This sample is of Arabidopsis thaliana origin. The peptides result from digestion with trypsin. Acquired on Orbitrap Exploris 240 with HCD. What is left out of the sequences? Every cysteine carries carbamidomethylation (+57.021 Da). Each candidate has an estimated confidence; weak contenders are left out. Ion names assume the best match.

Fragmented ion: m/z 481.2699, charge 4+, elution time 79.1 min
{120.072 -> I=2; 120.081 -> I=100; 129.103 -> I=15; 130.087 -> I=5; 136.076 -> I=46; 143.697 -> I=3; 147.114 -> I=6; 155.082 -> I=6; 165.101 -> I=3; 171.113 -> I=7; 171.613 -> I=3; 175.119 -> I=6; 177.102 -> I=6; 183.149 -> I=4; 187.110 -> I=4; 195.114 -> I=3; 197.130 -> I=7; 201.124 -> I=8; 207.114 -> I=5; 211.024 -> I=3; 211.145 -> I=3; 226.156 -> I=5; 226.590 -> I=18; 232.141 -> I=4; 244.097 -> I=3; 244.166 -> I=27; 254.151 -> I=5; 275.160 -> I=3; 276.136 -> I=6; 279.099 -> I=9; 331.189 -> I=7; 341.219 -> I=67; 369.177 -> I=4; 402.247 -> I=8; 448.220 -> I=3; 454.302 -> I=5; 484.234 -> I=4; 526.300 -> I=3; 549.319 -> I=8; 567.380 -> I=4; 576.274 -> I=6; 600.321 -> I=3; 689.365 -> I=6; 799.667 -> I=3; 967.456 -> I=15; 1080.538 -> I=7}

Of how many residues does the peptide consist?
Its length is 16 residues.

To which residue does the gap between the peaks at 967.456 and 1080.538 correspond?
Here the gap is 113.082, a match for leucine or isoleucine (L/I) with its residue mass of 113.084.

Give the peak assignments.
120.081 [imm(F)] | 341.219 [y3] | 136.076 [imm(Y)] | 244.166 [y2] | 129.103 [y1-H2O] | 967.456 [b8] | 279.099 [int(YD)] | 1080.538 [b9] | 171.113 [y3 2+] | 177.102 [a2] | 276.136 [int(FQ)] | 147.114 [y1] | 689.365 [b6] | 576.274 [b5] | 454.302 [y4] | 226.156 [y2-H2O] | 130.087 [y1-NH3] | 484.234 [b8 2+] | 567.380 [y5] | 183.149 [int(LP-CO)] | 211.145 [int(LP)] | 448.220 [b4] | 171.613 [y3 2+ iso1] | 195.114 [int(PP)]

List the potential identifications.
GFKDQIYDIFQLLPPK
Confidence: 99%